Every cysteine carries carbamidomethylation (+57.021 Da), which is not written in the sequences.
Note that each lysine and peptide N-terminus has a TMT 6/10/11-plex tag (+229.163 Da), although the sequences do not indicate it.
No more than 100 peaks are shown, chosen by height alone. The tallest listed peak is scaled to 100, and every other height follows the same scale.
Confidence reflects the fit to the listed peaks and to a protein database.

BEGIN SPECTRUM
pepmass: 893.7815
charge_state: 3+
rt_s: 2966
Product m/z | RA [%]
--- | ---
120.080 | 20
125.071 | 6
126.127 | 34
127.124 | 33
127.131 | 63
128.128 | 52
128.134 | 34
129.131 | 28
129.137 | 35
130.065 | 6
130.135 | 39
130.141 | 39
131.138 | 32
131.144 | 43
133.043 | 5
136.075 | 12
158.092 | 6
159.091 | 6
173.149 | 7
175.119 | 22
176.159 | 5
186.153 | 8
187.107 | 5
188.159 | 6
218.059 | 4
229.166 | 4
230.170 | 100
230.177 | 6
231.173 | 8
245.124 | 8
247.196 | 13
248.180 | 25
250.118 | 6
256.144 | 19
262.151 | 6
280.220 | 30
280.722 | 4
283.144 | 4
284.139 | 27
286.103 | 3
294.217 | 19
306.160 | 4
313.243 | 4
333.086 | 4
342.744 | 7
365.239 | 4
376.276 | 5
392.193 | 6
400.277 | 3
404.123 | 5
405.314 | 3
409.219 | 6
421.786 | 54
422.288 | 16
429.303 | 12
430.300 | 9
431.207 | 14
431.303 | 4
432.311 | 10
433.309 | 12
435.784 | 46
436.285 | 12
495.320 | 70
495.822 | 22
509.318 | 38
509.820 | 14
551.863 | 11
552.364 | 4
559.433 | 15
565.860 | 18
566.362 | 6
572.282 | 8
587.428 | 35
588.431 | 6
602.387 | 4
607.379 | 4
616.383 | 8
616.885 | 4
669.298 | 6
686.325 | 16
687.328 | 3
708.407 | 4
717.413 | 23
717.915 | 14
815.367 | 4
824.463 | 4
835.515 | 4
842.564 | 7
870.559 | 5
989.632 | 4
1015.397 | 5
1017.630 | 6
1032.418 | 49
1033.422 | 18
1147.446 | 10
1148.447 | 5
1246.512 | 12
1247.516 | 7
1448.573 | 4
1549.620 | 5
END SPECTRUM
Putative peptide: KPWFLTSDVDGCENYFSR (99%)
Mods: only the fixed ones
Chemical formula: C116[13C]8H181N27[15N]2O35S
Calculated mass: 2678.3205 Da
Precursor error: +0.8 ppm
Explained intensity: 75%
Bond coverage: 15 of 17
Species: Rattus norvegicus
Measured neutral mass: 2678.323 Da
Order not shown by the fragments: S7-D8, G11-C12
Ions assigned: 230.170 [cleaved tag], 127.131 [tag reporter], 128.128 [tag reporter], 1032.418 [y8], 435.784 [b3^2], 131.144 [tag reporter], 130.135 [tag reporter], 130.141 [tag reporter], 509.318 [b4^2], 587.428 [b1], 129.137 [tag reporter], 128.134 [tag reporter], 126.127 [tag reporter], 127.124 [tag reporter], 131.138 [tag reporter], 129.131 [tag reporter], 284.139 [int PW], 717.413 [b8^2], 175.119 [y1], 120.080 [Imm-F], 294.217 [b1^2], 256.144 [int PW-28], 1033.422 [y8+i], 565.860 [b5^2], 686.325 [y5], 559.433 [a1], 509.820 [b4^2+i], 431.207 [int PWF], 717.915 [b8^2+i], 436.285 [b3^2+i], 136.075 [Imm-Y], 1246.512 [y10], 1147.446 [y9], 572.282 [y4], 616.383 [b6^2], 231.173 [cleaved tag+i], 245.124 [y2-17], 342.744 [b2^2], 1247.516 [y10+i], 842.564 [a3], 409.219 [y3], 669.298 [y5-17], 566.362 [b5^2+i], 159.091 [Imm-W], 1017.630 [b4], 262.151 [y2], 392.193 [y3-17], 158.092 [y1-17], 588.431 [b1+i], 404.123 [int CEN], 870.559 [b3], 1148.447 [y9+i], 1015.397 [y8-17], 1549.620 [y13], 133.043 [Imm-C(cam)], 815.367 [y6], 333.086 [int DGC], 218.059 [int GC], 824.463 [b10^2], 607.379 [b6-18^2], 1448.573 [y12], 616.885 [b6^2+i], 989.632 [a4], 708.407 [b8-18^2], 687.328 [y5+i]

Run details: The sample material stems from Rattus norvegicus. Sample conditions: material: whole brain. The proteins had been digested by trypsin. The mass spectrometer used was Orbitrap Fusion, with HCD as the fragmentation method.